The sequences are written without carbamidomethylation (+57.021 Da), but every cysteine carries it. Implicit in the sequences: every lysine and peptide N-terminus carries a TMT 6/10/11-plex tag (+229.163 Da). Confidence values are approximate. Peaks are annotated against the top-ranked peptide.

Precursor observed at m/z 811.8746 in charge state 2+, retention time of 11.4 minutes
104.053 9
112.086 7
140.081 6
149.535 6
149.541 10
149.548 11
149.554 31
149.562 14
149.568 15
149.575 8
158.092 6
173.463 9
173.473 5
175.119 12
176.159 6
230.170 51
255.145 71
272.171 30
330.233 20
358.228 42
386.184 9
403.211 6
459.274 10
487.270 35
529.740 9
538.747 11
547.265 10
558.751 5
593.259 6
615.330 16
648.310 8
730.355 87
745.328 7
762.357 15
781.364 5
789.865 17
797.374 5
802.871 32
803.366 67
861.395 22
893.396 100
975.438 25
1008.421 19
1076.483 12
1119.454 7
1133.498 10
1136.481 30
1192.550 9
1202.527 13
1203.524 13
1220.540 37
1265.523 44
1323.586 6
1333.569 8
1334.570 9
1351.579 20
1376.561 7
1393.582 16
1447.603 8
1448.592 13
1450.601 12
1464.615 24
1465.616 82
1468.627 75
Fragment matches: 175.119 y1 +R | 272.171 y2 +P | 403.211 y3 +M | 547.265 y5 +GS | 648.310 y6 +T | 762.357 y7 +N | 893.396 y8 +M | 1008.421 y9 +D | 1136.481 y10 +Q | 1265.523 y11 +E | 358.228 b1 +Q | 487.270 b2 +E | 615.330 b3 +Q | 730.355 b4 +D | 861.395 b5 +M | 975.438 b6 +N | 1076.483 b7 +T | 1133.498 b8 +G | 1220.540 b9 +S | 1351.579 b10 +M | 158.092 y1-NH3 | 255.145 y2-NH3 | 386.184 y3-NH3 | 745.328 y7-NH3 | 1119.454 y10-NH3 | 1202.527 b9-H2O | 1333.569 b10-H2O | 330.233 a1 | 459.274 a2 | 1192.550 a9 | 1323.586 a10 | 802.871 p-H2O^2+ | 803.366 p-NH3^2+ | 104.053 M immonium | 112.086 R-NH3 immonium | 230.170 whole tag | 1203.524 b9-H2O iso1 | 1334.570 b10-H2O iso1
Peptide call: QEQDMNTGSMPR
P(correct): 99%
Modifications: only the fixed ones; Chemical formula: C61[13C]4H108N19[15N]O24S2; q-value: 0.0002; Measured neutral mass: 1621.735 Da; Residues whose order the peaks leave open: none

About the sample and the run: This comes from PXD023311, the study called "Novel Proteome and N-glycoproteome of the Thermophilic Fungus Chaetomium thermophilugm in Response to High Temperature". The biological material was derived from Thermochaetoides thermophila. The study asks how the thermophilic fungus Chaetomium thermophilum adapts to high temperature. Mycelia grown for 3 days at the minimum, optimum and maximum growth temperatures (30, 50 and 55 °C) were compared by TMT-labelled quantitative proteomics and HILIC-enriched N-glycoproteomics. Conditions of this sample: strain: CGMCC 3.17990; material: mycelium; medium: CCM medium; time: 3 days growth; temperature: 30, 50 and 55 °C mixed in one TMT set; fraction: 3. The digestion used trypsin. The peptide ions were fragmented by HCD; the mass spectrometer was Q Exactive Plus.